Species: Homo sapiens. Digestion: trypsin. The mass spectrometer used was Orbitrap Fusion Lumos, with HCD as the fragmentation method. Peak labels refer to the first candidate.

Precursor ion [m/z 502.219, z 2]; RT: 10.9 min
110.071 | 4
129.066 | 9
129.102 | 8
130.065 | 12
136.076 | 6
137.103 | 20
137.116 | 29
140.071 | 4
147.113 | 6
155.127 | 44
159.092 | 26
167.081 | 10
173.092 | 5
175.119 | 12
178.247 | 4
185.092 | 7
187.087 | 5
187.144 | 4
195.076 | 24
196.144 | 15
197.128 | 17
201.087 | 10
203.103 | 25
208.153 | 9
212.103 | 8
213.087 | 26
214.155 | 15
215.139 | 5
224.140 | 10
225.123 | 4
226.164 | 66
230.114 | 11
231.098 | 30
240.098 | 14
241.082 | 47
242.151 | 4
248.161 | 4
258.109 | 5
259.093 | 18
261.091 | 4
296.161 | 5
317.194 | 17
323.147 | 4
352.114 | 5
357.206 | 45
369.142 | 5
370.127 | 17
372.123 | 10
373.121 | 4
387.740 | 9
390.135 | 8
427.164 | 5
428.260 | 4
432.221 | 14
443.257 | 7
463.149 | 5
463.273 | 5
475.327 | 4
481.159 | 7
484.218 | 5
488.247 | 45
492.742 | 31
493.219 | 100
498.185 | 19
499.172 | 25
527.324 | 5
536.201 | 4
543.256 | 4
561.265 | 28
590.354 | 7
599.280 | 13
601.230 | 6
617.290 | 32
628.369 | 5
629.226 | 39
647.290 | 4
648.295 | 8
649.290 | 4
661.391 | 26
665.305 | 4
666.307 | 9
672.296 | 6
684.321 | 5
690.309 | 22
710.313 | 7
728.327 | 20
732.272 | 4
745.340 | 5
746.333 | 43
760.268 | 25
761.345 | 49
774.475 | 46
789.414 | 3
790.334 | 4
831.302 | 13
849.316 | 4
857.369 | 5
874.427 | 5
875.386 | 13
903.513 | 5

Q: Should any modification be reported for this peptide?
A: Modified: yes (a heavy SILAC label on K8).

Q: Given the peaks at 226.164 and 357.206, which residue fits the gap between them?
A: The observed gap, 131.042, agrees with the residue mass of methionine (M), 131.040.

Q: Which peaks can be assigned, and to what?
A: 137.116 (y1-H2O), 155.127 (y1), 208.153 (y2-H2O), 226.164 (y2), 230.114 (a2), 231.098 (EE-CO internal), 240.098 (b2-H2O), 241.082 (b2-NH3), 258.109 (b2), 259.093 (EE internal), 261.091 (EM internal), 357.206 (y3), 369.142 (b3-H2O), 370.127 (b3-NH3), 372.123 (EEM-H2O internal), 390.135 (EEM internal), 488.247 (y4), 493.219 (prec-H2O++), 498.185 (b4-H2O), 499.172 (b4-NH3), 599.280 (y5-H2O), 617.290 (y5), 629.226 (b5-H2O), 728.327 (y6-H2O), 746.333 (y6), 760.268 (b6-H2O), 831.302 (b7-H2O), 849.316 (b7), 857.369 (y7-H2O)

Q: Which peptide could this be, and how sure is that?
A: QEEEMMAK(+8) (99%)

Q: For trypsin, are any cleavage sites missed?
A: It has none.

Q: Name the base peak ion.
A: The peak at m/z 493.219 comes from prec-H2O++, that is, the whole peptide after loss of water.